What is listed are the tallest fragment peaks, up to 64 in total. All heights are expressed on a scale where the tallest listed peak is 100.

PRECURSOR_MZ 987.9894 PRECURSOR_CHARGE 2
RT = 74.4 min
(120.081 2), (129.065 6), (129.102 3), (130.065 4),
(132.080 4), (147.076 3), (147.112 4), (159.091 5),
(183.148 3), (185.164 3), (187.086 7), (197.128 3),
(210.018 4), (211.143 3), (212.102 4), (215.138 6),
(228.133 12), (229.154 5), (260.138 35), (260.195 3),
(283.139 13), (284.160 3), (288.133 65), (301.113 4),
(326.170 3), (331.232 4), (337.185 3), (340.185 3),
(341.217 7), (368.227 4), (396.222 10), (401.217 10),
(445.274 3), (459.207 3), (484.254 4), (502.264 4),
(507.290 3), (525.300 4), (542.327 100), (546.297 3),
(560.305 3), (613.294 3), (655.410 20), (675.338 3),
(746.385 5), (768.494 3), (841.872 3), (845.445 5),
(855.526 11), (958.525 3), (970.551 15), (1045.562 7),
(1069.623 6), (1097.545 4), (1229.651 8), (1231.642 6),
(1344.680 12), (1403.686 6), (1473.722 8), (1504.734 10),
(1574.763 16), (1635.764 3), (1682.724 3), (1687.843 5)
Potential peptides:
  TWLTEDC[Carbamidomethyl]VDSIIPNALK	99%
Chemical formula: C87H139N21O29S
Calculated monoisotopic mass: 1973.9768 Da
Precursor mass error: -6.4 ppm
Protein match: Uncharacterized protein LOC116300186 (LOC116300186, A0A6P8I8H0)
Peak assignments: {"y1-H2O": 129.102, "y1": 147.112, "imm W": 159.091, "internal IP-CO": 183.148, "internal LT-H2O": 197.128, "internal IP": 211.143, "internal PN": 212.102, "internal LT": 215.138, "a2": 260.138, "y2": 260.195, "internal PNA": 283.139, "b2": 288.133, "y3": 331.232, "internal IPNA": 396.222, "b3": 401.217, "y4": 445.274, "internal LTED": 459.207, "b4-H2O": 484.254, "b4": 502.264, "y5-NH3": 525.300, "y5": 542.327, "b5-H2O": 613.294, "y6": 655.410, "y7": 768.494, "y8": 855.526, "y9": 970.551, "y10": 1069.623, "y11": 1229.651, "y12": 1344.680, "y13": 1473.722, "y14": 1574.763, "y15": 1687.843}

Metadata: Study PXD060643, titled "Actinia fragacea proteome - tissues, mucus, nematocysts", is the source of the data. The material is from Actinia fragacea. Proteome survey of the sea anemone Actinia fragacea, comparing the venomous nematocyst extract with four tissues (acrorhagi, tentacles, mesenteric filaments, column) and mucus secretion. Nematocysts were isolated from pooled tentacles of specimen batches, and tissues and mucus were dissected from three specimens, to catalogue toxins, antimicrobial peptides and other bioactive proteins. The sample: extract: SDT buffer protein extract, trypsin digest. The protease used was trypsin. Fragment spectra were generated by HCD and measured on Q Exactive HF.